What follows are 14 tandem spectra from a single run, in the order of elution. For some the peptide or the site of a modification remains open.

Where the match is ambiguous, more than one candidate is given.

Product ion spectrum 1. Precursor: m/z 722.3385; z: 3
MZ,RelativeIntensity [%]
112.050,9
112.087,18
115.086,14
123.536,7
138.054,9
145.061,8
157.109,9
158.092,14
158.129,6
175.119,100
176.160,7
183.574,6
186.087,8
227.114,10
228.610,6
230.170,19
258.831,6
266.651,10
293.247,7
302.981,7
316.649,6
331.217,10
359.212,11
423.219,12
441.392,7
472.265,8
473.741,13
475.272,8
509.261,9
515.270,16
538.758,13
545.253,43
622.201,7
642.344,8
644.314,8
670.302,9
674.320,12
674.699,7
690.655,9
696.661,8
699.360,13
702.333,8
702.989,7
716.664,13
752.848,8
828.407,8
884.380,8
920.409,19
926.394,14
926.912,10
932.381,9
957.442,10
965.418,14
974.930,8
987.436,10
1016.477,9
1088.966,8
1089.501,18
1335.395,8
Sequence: (+229.16)-EGSRGEEDTGQEEGGSRR (0.90)
Elemental formula: C80[13C]4H138N29[15N]O37 | Organism: Homo sapiens | Order not fixed by the main ion series: G2-E6, E7-D8, T9-E13, G15-S16
Peak assignments:
112.087 → imm R-NH3
145.061 → internal GS
157.109 → y1-H2O+
158.092 → y1-NH3+
175.119 → y1+
186.087 → internal GQ
230.170 → intact tag
266.651 → y5++
331.217 → y2+
359.212 → b1+
423.219 → b6++
475.272 → y4+
515.270 → y5-NH3+
538.758 → y10++
545.253 → b8++
642.344 → b4-NH3+
644.314 → y6-NH3+
699.360 → b5-NH3+
716.664 → precursor-NH3+++
828.407 → b6-NH3+
957.442 → b7-NH3+
987.436 → b17-NH3++
1089.501 → b8+

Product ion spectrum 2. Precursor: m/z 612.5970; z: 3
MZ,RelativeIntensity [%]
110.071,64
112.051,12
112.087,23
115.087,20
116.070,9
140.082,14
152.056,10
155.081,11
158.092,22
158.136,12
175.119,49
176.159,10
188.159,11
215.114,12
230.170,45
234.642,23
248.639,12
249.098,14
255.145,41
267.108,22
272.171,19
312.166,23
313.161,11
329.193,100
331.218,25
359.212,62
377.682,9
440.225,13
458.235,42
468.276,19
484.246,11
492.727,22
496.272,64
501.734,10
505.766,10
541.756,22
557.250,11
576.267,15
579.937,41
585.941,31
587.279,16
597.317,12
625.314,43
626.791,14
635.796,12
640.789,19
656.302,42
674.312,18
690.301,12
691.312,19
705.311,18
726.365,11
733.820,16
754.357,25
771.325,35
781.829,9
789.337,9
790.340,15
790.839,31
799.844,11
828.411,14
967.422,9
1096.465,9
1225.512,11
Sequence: (+229.16)-EHEEGRDS(+79.97)EEGPR (0.99)
Elemental formula: C67[13C]4H112N22[15N]O32P | Organism: Homo sapiens | Order not fixed by the main ion series: G5-R6
Peak assignments:
110.071 → imm H
112.087 → imm R-NH3
155.081 → internal GP
158.092 → y1-NH3+
175.119 → y1+
230.170 → intact tag
248.639 → b2++
249.098 → internal HE-H2O
255.145 → y2-NH3+
267.108 → internal HE
272.171 → y2+
312.166 → y3-NH3+
313.161 → b3++
329.193 → y3+
331.218 → a1+
359.212 → b1+
377.682 → b4++
440.225 → y4-H2O+
458.235 → y4+
468.276 → a2+
484.246 → b6++
492.727 → y9-H3PO4++
496.272 → b2+
541.756 → b7++
557.250 → y10-H3PO4++
576.267 → b8-H3PO4++
579.937 → precursor-H3PO4+++
587.279 → y5+
597.317 → a3+
625.314 → b3+
640.789 → b9-H3PO4++
656.302 → y6-H3PO4+
690.301 → y12-H3PO4++
705.311 → b10-H3PO4++
726.365 → a4+
733.820 → b11-H3PO4++
754.357 → b4+
771.325 → y7-H3PO4+

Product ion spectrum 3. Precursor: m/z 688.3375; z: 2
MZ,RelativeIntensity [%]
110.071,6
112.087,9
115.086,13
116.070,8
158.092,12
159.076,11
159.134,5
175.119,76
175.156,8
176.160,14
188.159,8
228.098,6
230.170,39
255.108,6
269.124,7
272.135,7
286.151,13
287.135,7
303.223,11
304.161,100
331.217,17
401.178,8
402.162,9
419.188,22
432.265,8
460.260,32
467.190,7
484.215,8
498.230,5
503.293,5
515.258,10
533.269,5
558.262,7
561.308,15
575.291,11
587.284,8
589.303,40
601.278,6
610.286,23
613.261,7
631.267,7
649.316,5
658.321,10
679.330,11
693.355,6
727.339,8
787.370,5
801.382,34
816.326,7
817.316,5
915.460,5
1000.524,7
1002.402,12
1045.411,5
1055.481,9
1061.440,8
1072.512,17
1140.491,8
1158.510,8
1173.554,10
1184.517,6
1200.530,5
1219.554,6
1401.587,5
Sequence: (+229.16)-TEEPDRDER (0.99)
Elemental formula: C52[13C]4H91N16[15N]O23 | Organism: Homo sapiens | Order not fixed by the main ion series: P4-D5
Peak assignments:
112.087 → imm R-NH3
158.092 → y1-NH3+
175.119 → y1+
230.170 → intact tag
272.135 → internal DR
286.151 → y2-H2O+
287.135 → y2-NH3+
303.223 → a1+
304.161 → y2+
331.217 → b1+
401.178 → y3-H2O+
402.162 → y3-NH3+
419.188 → y3+
432.265 → a2+
460.260 → b2+
484.215 → internal PDRD
498.230 → internal EPDR
558.262 → y4-NH3+
561.308 → a3+
575.291 → y4+
589.303 → b3+
601.278 → b8++
613.261 → internal PDRDE
679.330 → precursor-H2O++
787.370 → y6+
801.382 → b5+
1055.481 → b7-NH3+
1072.512 → b7+
1184.517 → b8-NH3+

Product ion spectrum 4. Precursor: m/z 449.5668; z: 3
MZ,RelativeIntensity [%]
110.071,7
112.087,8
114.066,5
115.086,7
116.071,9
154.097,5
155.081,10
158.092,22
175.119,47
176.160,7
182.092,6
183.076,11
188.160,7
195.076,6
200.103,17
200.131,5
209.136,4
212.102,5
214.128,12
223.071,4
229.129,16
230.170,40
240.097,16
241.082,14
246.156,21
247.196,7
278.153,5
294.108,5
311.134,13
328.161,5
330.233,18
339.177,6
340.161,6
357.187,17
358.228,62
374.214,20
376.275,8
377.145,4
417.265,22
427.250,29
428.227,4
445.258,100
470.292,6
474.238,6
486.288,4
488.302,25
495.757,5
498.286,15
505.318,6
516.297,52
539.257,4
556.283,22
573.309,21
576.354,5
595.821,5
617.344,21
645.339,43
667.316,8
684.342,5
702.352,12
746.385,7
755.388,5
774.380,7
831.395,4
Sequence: (+229.16)-QSAEEQAQAR (0.99)
Elemental formula: C51[13C]4H92N17[15N]O21 | Organism: Homo sapiens | Order not fixed by the main ion series: Q6-A7
Peak assignments:
112.087 → imm R-NH3
158.092 → y1-NH3+
175.119 → y1+
200.103 → internal QA
229.129 → y2-NH3+
230.170 → intact tag
246.156 → y2+
328.161 → internal QAQ
330.233 → a1+
357.187 → y3-NH3+
358.228 → b1+
374.214 → y3+
417.265 → a2+
427.250 → b2-H2O+
445.258 → b2+
488.302 → a3+
498.286 → b3-H2O+
516.297 → b3+
556.283 → y5-NH3+
573.309 → y5+
617.344 → a4+
645.339 → b4+
684.342 → y6-H2O+
702.352 → y6+
746.385 → a5+
774.380 → b5+
831.395 → y7+

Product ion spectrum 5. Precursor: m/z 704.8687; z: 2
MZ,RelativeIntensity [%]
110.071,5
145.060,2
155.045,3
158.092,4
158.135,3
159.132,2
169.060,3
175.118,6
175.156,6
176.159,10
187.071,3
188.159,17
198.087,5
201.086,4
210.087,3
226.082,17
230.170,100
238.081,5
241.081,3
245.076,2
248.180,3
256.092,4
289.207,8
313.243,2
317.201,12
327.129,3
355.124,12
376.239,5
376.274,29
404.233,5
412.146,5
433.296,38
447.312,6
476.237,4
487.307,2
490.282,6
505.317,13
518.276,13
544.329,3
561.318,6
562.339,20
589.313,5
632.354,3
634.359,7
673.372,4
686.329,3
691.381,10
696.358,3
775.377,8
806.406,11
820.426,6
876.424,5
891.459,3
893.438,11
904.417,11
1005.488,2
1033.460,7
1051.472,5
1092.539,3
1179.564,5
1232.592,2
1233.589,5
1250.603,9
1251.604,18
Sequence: (+229.16)-SSNADAEEK(+229.16) (0.99)
Elemental formula: C52[13C]8H99N13[15N]2O23 | Organism: Homo sapiens | Order not fixed by the main ion series: D5-A6
Peak assignments:
230.170 → intact tag
289.207 → a1+
317.201 → b1+
376.239 → a2+
376.274 → y1+
404.233 → b2+
487.307 → y2-H2O+
490.282 → a3+
505.317 → y2+
518.276 → b3+
561.318 → a4+
589.313 → b4+
634.359 → y3+
686.329 → b5-H2O+
696.358 → precursor-NH3++
775.377 → b6+
820.426 → y5+
876.424 → a7+
891.459 → y6+
904.417 → b7+
1033.460 → b8+
1092.539 → y8+

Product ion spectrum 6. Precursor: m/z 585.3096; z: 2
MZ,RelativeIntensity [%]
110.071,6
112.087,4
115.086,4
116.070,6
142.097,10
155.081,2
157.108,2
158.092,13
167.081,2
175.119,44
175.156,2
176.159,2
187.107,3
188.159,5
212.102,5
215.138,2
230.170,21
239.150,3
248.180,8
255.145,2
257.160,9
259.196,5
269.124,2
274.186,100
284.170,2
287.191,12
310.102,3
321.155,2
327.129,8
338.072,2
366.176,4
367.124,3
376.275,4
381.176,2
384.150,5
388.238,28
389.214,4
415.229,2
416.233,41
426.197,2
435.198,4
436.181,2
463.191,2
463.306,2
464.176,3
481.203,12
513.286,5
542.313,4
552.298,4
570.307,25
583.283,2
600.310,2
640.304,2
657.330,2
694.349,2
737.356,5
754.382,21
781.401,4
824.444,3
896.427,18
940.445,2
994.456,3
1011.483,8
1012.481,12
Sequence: (+229.16)-GEPGPNDVR (0.99)
Elemental formula: C46[13C]4H81N14[15N]O17 | Organism: Homo sapiens | Order not fixed by the main ion series: P5-N6
Peak assignments:
112.087 → imm R-NH3
155.081 → internal PG
157.108 → y1-H2O+
158.092 → y1-NH3+
175.119 → y1+
212.102 → internal PN
230.170 → intact tag
257.160 → y2-NH3+
259.196 → a1+
269.124 → internal GPN
274.186 → y2+
287.191 → b1+
327.129 → internal PND
366.176 → internal PGPN
381.176 → internal EPGP
384.150 → internal GPND
388.238 → a2+
389.214 → y3+
416.233 → b2+
426.197 → internal PNDV
481.203 → internal PGPND
513.286 → b3+
542.313 → a4+
552.298 → b4-H2O+
570.307 → b4+
583.283 → y5-NH3+
600.310 → y5+
640.304 → y6-NH3+
657.330 → y6+
737.356 → y7-NH3+
754.382 → y7+
781.401 → b6+
896.427 → b7+

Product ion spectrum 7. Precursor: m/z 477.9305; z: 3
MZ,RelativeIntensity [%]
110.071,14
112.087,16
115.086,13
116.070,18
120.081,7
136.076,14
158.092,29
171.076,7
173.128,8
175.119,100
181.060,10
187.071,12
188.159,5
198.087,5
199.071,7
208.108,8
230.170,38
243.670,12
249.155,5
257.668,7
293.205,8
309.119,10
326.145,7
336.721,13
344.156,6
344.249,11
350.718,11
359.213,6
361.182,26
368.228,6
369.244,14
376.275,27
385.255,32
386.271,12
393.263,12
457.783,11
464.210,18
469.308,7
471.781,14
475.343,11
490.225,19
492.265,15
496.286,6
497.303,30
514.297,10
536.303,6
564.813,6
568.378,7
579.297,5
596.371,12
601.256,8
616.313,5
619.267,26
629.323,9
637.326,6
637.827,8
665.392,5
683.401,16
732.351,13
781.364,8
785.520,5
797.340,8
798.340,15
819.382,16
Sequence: (+229.16)-RQVSIEEGER (0.99)
Elemental formula: C56[13C]4H103N18[15N]O21 | Order not fixed by the main ion series: none
Peak assignments:
112.087 → imm R-NH3
158.092 → y1-NH3+
175.119 → y1+
187.071 → internal EG
230.170 → intact tag
249.155 → b2-NH3++
257.668 → b2++
344.156 → y3-NH3+
350.718 → b4++
361.182 → y3+
386.271 → b1+
471.781 → b6++
490.225 → y4+
497.303 → b2-NH3+
536.303 → b7++
564.813 → b8++
596.371 → b3-NH3+
601.256 → y5-H2O+
619.267 → y5+
683.401 → b4-NH3+
732.351 → y6+
819.382 → y7+

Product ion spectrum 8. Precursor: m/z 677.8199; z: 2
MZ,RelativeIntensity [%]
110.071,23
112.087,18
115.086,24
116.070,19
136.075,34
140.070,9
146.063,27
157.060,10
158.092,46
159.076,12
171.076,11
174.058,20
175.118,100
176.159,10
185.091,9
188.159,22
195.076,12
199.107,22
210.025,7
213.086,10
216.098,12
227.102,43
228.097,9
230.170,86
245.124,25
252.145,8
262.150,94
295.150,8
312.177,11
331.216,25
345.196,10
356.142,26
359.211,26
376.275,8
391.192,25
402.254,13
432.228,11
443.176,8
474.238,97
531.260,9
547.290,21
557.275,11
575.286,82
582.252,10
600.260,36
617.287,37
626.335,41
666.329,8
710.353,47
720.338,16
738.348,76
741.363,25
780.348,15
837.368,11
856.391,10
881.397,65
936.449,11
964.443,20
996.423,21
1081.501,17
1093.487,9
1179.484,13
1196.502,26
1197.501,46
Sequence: (+229.16)-EDTYPEESR (0.99)
Elemental formula: C54[13C]4H88N13[15N]O23 | Organism: Homo sapiens | Order not fixed by the main ion series: P5-E6
Peak assignments:
112.087 → imm R-NH3
136.075 → imm Y
158.092 → y1-NH3+
175.118 → y1+
199.107 → internal PE-CO
227.102 → internal PE
230.170 → intact tag
245.124 → y2-NH3+
262.150 → y2+
331.216 → a1+
356.142 → internal PEE
359.211 → b1+
391.192 → y3+
443.176 → internal PEES
474.238 → b2+
547.290 → a3+
557.275 → b3-H2O+
575.286 → b3+
600.260 → y5-NH3+
617.287 → y5+
710.353 → a4+
720.338 → b4-H2O+
738.348 → b4+
780.348 → y6+
881.397 → y7+
936.449 → a6+
964.443 → b6+
996.423 → y8+
1093.487 → b7+

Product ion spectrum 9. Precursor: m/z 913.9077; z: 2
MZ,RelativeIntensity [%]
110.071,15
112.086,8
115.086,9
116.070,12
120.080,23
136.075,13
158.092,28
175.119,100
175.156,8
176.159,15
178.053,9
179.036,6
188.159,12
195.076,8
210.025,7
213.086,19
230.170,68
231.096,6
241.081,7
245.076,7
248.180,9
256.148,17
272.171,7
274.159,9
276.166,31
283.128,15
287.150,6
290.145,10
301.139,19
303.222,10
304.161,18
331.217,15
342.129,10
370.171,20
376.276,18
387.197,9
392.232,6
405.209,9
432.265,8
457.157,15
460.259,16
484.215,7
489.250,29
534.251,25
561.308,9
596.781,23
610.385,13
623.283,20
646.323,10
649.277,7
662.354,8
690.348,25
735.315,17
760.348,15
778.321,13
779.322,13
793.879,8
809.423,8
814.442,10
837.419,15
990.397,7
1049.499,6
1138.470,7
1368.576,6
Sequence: (+229.16)-TETEFPDEDEETR (0.99)
Elemental formula: C73[13C]4H116N17[15N]O33 | Organism: Homo sapiens | Order not fixed by the main ion series: P6-D7
Peak assignments:
112.086 → imm R-NH3
120.080 → imm F
158.092 → y1-NH3+
175.119 → y1+
230.170 → intact tag
276.166 → y2+
303.222 → a1+
331.217 → b1+
342.129 → internal PDE
387.197 → y3-H2O+
405.209 → y3+
432.265 → a2+
457.157 → internal PDED
460.259 → b2+
534.251 → y4+
561.308 → b3+
649.277 → y5+
662.354 → a4+
690.348 → b4+
778.321 → y6+
779.322 → y6+ isotope
809.423 → a5+
837.419 → b5+
990.397 → y8+
1049.499 → b7+

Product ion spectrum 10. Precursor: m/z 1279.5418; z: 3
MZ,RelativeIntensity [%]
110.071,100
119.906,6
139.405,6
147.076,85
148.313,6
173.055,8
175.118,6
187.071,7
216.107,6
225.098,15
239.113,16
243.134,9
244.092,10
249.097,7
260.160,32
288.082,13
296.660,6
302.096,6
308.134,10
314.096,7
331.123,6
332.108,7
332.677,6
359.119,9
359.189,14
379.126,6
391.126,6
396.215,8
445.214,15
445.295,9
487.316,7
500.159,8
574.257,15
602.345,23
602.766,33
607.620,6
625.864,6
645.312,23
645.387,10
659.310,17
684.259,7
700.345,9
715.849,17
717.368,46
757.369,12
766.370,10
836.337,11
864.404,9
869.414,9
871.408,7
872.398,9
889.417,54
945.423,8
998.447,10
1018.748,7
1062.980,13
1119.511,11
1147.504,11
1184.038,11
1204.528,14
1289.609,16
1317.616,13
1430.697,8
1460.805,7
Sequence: (+229.16)-TRDDGDEEGLLT(+79.97)HSEEELEHSQDTDADDGALQ (0.55) / (+229.16)-TRDDGDEEGLLTHS(+79.97)EEELEHSQDTDADDGALQ (0.35)
Too few site-determining ions to place the modification firmly.
Organism: Homo sapiens
Peak assignments, assuming the first:
110.071 → imm H
147.076 → y1+
173.055 → internal DG
187.071 → internal EG
225.098 → internal HS
243.134 → y2-NH3+
244.092 → internal QD
260.160 → y2+
288.082 → internal DDG
302.096 → internal GDE
314.096 → internal DTD-H2O
331.123 → internal SQD
332.108 → internal DTD
359.119 → internal ADDG
359.189 → b4++
445.214 → b6++
487.316 → b2+
574.257 → b8++
602.345 → b3+
602.766 → b9++
659.310 → b10++
700.345 → b4-NH3+
715.849 → b11++
717.368 → b4+
757.369 → b5-NH3+
869.414 → b14-H3PO4++
871.408 → b6-H2O+
872.398 → b6-NH3+
889.417 → b6+
998.447 → b16-H3PO4++
1062.980 → b17-H3PO4++
1119.511 → b18-H3PO4++
1147.504 → b8+
1184.038 → b19-H3PO4++
1204.528 → b9+
1289.609 → a10+
1317.616 → b10+
1430.697 → b11+

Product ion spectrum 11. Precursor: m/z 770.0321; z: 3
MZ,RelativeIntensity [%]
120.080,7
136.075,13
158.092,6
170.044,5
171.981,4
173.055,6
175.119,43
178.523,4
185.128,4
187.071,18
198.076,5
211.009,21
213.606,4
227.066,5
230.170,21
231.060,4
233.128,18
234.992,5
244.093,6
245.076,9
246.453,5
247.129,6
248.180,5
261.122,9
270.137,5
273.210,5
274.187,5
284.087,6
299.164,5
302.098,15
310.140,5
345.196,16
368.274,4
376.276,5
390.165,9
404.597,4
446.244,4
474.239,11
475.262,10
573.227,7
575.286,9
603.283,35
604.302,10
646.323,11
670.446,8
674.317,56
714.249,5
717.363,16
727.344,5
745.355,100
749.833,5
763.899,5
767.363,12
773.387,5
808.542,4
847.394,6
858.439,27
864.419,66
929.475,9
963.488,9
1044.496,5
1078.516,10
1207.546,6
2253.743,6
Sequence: (+229.16)-DEEAALADGEDVPYENSVR (0.99)
Elemental formula: C94[13C]4H151N24[15N]O39 | Organism: Homo sapiens | Order not fixed by the main ion series: N16-S17
Peak assignments:
136.075 → imm Y
158.092 → y1-NH3+
173.055 → internal DG
175.119 → y1+
185.128 → internal AL
187.071 → internal AD
227.066 → internal ED-H2O
230.170 → intact tag
233.128 → internal PY-CO
244.093 → internal EN
245.076 → internal ED
261.122 → internal PY
274.187 → y2+
284.087 → internal DGE-H2O
302.098 → internal DGE
345.196 → b1+
390.165 → internal PYE
446.244 → a2+
474.239 → b2+
475.262 → y4+
575.286 → a3+
603.283 → b3+
604.302 → y5+
646.323 → a4+
674.317 → b4+
717.363 → a5+
727.344 → b5-H2O+
745.355 → b5+
767.363 → y6+
847.394 → y7-NH3+
858.439 → b6+
864.419 → y7+
929.475 → b7+
963.488 → y8+
1044.496 → b8+
1078.516 → y9+
1207.546 → y10+

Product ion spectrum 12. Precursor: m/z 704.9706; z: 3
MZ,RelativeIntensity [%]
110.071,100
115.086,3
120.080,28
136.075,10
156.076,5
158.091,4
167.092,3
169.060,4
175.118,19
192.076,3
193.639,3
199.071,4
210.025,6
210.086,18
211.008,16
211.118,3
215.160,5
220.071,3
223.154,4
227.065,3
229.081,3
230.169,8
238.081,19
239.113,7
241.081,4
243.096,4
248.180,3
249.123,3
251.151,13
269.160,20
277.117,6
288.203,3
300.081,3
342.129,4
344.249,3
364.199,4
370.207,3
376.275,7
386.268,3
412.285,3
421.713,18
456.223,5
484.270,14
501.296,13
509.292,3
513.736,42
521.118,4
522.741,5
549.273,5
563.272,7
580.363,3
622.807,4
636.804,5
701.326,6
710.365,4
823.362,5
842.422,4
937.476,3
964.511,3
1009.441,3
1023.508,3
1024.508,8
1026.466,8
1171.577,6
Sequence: (+229.16)-RDPEDS(+79.97)DVFEEDTHL (0.99)
Elemental formula: C83[13C]4H131N21[15N]O37P | Organism: Homo sapiens | Order not fixed by the main ion series: P3-E4, S6-D12, H14-L15
Peak assignments:
110.071 → imm H
120.080 → imm F
193.639 → b1++
211.118 → internal TH-CO
230.169 → intact tag
239.113 → internal TH
249.123 → internal FE-CO
251.151 → b2++
269.160 → y2+
277.117 → internal FE
342.129 → internal DPE
364.199 → b4++
370.207 → y3+
386.268 → b1+
421.713 → b5++
456.223 → b6-H3PO4++
484.270 → b2-NH3+
501.296 → b2+
513.736 → b7-H3PO4++
563.272 → b8-H3PO4++
636.804 → b9-H3PO4++
701.326 → b10-H3PO4++
710.365 → b4-NH3+
823.362 → b12-H3PO4++
842.422 → b5+
1026.466 → b7-H3PO4+

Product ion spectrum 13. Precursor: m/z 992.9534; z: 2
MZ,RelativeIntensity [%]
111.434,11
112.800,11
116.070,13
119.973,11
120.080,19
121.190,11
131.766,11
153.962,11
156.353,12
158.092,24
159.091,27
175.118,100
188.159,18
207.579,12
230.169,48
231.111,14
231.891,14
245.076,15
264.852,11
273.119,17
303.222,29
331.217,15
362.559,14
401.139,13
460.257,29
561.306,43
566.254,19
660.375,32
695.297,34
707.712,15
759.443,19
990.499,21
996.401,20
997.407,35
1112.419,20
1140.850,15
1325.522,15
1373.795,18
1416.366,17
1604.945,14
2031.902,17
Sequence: (+229.16)-TETVVDDWDEEFDR (0.99)
Elemental formula: C83[13C]4H126N19[15N]O33 | Organism: Homo sapiens | Order not fixed by the main ion series: W8-D9, E11-D13
Peak assignments:
120.080 → imm F
158.092 → y1-NH3+
159.091 → imm W
175.118 → y1+
230.169 → intact tag
245.076 → internal DE
273.119 → y2-NH3+
303.222 → a1+
331.217 → b1+
460.257 → b2+
561.306 → b3+
566.254 → y4+
660.375 → b4+
695.297 → y5+
759.443 → b5+
996.401 → y7+
1325.522 → y10+

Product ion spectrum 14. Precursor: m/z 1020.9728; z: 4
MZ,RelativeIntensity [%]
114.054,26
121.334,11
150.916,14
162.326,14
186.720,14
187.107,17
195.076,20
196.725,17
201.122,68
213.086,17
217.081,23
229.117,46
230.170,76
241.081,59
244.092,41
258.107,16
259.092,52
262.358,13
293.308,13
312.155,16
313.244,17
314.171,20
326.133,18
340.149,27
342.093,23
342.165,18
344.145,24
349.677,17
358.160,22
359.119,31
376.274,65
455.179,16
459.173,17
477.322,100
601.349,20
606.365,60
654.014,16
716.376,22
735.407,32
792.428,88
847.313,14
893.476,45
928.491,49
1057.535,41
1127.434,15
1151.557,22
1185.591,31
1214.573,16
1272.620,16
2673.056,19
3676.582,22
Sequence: (+42.01)-ADIDNK(+229.16)EQSELDQDLDDVEEVEEEETGEETK(+229.16) (0.90)
Elemental formula: C162[13C]8H268N38[15N]2O75 | Organism: Homo sapiens | Order not fixed by the main ion series: D2-I3, D4-K6, E10-E23
Peak assignments:
114.054 → b1+
201.122 → internal DI-CO
217.081 → internal SE
229.117 → internal DI
230.170 → intact tag
241.081 → internal EE-H2O
244.092 → internal DQ
258.107 → internal EQ
259.092 → internal EE
314.171 → a3+
340.149 → internal ELD-H2O
342.165 → b3+
344.145 → internal DID
358.160 → internal ELD
359.119 → internal DQD
376.274 → y1+
459.173 → internal DLDD
477.322 → y2+
601.349 → internal NK(+229.16)E
606.365 → y3+
716.376 → internal DNK(+229.16)E
735.407 → y4+
792.428 → y5+
893.476 → y6+
928.491 → b6+
1057.535 → b7+
1151.557 → y8+
1185.591 → b8+
1272.620 → b9+

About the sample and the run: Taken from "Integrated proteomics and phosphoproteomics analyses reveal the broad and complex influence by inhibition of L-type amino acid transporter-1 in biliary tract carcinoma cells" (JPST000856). Sample from Homo sapiens. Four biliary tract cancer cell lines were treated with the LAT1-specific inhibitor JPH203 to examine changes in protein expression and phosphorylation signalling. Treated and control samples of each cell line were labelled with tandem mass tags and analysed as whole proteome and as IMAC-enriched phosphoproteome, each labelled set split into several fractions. Experimental condition: strain: KKU-213; material: biliary tract cancer cells; extract: whole proteome. The protein sample was treated with trypsin for digestion. Mass spectrometer used: Q Exactive.